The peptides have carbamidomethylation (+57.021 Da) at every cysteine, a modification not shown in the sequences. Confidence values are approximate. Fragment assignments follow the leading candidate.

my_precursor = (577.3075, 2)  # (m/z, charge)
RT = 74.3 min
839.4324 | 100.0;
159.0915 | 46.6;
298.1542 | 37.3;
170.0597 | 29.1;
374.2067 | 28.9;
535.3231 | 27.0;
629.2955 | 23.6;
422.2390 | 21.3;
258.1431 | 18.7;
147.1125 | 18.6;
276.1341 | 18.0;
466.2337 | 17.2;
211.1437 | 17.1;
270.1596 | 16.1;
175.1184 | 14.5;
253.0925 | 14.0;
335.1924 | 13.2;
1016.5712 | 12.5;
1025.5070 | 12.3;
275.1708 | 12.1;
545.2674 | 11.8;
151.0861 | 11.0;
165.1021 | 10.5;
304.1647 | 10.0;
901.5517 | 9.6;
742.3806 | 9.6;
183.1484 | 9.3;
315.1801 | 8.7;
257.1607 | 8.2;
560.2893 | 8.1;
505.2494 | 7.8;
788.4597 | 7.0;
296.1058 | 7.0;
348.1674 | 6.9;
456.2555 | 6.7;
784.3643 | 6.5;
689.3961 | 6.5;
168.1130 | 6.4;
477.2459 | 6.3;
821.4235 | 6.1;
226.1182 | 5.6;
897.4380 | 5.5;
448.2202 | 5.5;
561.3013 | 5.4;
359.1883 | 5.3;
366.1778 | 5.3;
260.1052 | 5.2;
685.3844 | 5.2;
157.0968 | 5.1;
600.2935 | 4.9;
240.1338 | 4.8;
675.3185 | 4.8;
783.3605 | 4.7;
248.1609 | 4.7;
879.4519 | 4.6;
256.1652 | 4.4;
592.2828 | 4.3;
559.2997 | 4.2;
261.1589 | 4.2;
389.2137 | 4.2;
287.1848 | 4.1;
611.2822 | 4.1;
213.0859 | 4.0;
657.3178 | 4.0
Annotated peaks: y1 +K 147.11; y2 +T 248.16; y3 +S 335.19; y4 +M 466.23; y5 +Y 629.30; y6 +L 742.38; y7 +P 839.43; y8 +W 1025.51; b2 +KW 315.18; y4-H2O 448.22; y5-H2O 611.28; y7-H2O 821.42; b2-NH3 298.15; a2 287.18; int PL-CO 183.15; int PL 211.14; int PLY 374.21; int PLYM 505.25; int WPLY 560.29; int PLYMS 592.28; imm(W) 159.09
Call: KWPLYMSTK
Certainty: 0.99
Also possible: none found
Precursor mass error: +0.3 ppm
Share of listed intensity explained: 50%
Protein: Isocitrate dehydrogenase [NADP], mitochondrial (IDH2, P48735)
Position in protein: 243-251
Taxon: Homo sapiens
Precursor neutral mass: 1152.600 Da
Stretches of unproven order: none

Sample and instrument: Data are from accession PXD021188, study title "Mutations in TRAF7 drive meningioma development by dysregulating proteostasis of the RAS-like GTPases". Sample organism: Homo sapiens. Recorded for this sample: material: primary meningeal cells; extract: tryptic digest, total proteome. Proteins were digested with trypsin. The spectra were recorded on Q Exactive HF.